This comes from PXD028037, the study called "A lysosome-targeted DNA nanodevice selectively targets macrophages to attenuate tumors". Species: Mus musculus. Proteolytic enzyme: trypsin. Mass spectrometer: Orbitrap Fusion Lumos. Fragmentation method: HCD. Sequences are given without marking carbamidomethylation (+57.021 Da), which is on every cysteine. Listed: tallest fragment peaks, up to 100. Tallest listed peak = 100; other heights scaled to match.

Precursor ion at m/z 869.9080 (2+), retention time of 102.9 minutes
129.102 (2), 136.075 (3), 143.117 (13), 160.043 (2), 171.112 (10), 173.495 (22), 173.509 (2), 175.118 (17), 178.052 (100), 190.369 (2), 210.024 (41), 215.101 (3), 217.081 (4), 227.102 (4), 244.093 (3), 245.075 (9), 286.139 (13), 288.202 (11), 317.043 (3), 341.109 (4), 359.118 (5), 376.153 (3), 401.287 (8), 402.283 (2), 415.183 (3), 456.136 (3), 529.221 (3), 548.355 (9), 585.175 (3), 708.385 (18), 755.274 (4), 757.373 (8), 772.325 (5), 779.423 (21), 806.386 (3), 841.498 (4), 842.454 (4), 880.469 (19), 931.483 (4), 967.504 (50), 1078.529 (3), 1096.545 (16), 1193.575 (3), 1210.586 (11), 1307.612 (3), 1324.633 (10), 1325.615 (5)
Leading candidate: AVDENNESTACFLIR (99%)
Mods: only the fixed ones
Calculated mass: 1737.7992 Da
Intensity explained: 53%
Bond coverage: 13 of 14
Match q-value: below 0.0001
Source protein: Rabankyrin-5 (Ankfy1, Q810B6)
Position in protein: 732-746
Protein's organism: Mus musculus
Measured neutral mass: 1737.801 Da
Peak annotations:
143.117: a2
171.112: b2
175.118: y1
215.101: int(VD)
217.081: int(ES)
244.093: int(EN)
245.075: int(DE)
286.139: b3
288.202: y2
341.109: int(DEN-18)
359.118: int(DEN)
401.287: y3
415.183: b4
529.221: b5
548.355: y4
708.385: y5
779.423: y6
880.469: y7
967.504: y8
1078.529: y9-18
1096.545: y9
1210.586: y10
1307.612: y11-17
1324.633: y11